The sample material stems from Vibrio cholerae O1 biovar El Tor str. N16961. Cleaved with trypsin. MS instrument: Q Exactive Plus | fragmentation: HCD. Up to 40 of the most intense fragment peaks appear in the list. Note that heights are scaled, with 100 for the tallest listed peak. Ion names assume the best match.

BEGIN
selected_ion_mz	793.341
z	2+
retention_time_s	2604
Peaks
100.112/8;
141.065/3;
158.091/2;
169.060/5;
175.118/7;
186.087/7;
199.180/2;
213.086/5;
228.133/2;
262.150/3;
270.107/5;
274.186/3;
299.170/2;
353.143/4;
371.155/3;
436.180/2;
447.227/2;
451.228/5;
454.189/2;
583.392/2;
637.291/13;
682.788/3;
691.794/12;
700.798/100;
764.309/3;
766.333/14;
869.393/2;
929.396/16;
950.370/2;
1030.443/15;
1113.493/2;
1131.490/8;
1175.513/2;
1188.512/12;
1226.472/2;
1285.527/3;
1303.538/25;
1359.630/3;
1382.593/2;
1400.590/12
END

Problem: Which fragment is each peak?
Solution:
175.118 y1
451.228 y3
637.291 y5
766.333 y6
929.396 y7
1030.443 y8
1131.490 y9
1188.512 y10
1303.538 y11
1400.590 y12
700.798 y12^2+
186.087 b2
1285.527 y11-H2O
691.794 y12-H2O^2+
169.060 b2-NH3
158.091 a2
213.086 internal-PN[Deamidated]
270.107 internal-PN[Deamidated]G
371.155 internal-PN[Deamidated]GT

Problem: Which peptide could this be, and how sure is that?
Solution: ANPN[Deamidated]GTTYEGEFER
ID confidence: 99%

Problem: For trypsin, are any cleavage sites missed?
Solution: Missed cleavages: none.

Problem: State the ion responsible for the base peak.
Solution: The ion observed at m/z 700.798 is y12^2+. It represents the last 12 residues (PNGTTYEGEFER), charge 2+.

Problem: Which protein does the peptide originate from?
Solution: FxsA protein (VC_2696, Q9KNN5), residues 138 to 151.

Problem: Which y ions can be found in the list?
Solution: y1, y3, y5, y6, y7, y8, y9, y10, y11 and y12.